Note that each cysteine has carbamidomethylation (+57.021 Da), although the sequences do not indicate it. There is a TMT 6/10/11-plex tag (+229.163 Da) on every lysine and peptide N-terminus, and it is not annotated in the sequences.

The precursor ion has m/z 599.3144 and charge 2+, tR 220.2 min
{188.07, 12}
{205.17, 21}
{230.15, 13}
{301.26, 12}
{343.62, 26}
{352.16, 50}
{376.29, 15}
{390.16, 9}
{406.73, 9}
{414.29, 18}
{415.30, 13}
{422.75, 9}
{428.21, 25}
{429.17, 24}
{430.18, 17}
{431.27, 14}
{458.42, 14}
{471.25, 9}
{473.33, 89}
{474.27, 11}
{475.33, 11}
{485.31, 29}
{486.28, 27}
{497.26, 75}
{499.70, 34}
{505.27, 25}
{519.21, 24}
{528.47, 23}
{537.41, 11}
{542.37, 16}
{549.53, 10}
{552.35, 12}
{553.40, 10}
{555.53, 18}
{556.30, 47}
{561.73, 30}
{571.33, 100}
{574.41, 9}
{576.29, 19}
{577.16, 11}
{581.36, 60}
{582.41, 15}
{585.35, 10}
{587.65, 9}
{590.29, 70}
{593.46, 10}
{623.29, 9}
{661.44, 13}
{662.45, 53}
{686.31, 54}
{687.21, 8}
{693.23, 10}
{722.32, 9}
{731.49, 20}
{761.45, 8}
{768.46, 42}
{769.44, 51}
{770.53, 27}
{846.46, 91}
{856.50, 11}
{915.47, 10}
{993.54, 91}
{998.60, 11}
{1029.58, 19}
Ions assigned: y1 +W at 205.17, y2 +F at 352.16, y6 at 693.23, b1 +A at 301.26, b3 +GF at 505.27, b5 +VG at 661.44, b7 +GQ at 846.46, b8 +F at 993.54, parent-H2O²⁺ at 590.29
Sequence: AGFVGGQFW
Assignment confidence: 98%
Alternative assignments: none
Mods: only the fixed ones | Molecular formula: C56[13C]4H81N12[15N]O13 | Share of listed intensity explained: 23% | Backbone bonds with an ion: 5 of 8 | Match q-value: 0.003 | Protein: Dipeptidase 1 (Dpep1, P31430) | Position in protein: 73-81 | Observed mass: 1196.614 Da | Specificity: one end was not made by the enzyme

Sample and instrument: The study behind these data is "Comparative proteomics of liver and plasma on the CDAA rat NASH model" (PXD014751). The sample was prepared from Rattus norvegicus. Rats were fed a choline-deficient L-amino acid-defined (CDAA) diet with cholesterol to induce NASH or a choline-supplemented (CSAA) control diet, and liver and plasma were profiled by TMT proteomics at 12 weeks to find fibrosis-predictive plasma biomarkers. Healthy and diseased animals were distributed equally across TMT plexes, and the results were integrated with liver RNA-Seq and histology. Conditions of this sample: strain: Han Wistar (RjHan:WI); time: 12 weeks on diet; diet: CDAA and CSAA animals mixed in one TMT plex. Digestion of the proteins employed trypsin. Instrument: Orbitrap Fusion Lumos; fragmentation: CID. Fragment tolerance: 0.5 m/z.